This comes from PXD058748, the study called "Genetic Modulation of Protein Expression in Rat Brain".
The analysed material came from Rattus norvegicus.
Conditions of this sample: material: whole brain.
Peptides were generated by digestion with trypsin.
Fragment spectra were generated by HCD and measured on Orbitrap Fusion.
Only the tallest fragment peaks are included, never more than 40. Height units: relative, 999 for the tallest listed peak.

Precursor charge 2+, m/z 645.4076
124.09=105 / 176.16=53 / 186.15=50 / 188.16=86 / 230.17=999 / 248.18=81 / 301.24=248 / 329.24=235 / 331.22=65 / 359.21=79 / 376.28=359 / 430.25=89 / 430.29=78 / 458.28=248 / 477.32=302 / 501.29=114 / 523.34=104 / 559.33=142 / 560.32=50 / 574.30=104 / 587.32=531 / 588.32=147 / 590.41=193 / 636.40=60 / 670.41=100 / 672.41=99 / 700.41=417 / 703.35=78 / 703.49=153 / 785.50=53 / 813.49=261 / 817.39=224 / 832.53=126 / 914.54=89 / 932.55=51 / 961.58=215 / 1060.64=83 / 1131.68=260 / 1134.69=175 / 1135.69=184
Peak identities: 376.28 (y1) | 477.32 (y2) | 590.41 (y3) | 703.49 (y4) | 832.53 (y5) | 961.58 (y6) | 329.24 (b1) | 458.28 (b2) | 587.32 (b3) | 700.41 (b4) | 813.49 (b5) | 914.54 (b6) | 301.24 (a1) | 430.29 (a2) | 559.33 (a3) | 672.41 (a4) | 785.50 (a5) | 636.40 (precursor-H2O^2) | 230.17 (cleaved tag)
Hits:
* (+229.16)-VEELLTK(+229.16) | 0.99
Formula: C53[13C]8H106N10[15N]2O17; Theoretical neutral mass: 1288.8008 Da; Error: -0.1 ppm; Order not fixed by the main ion series: none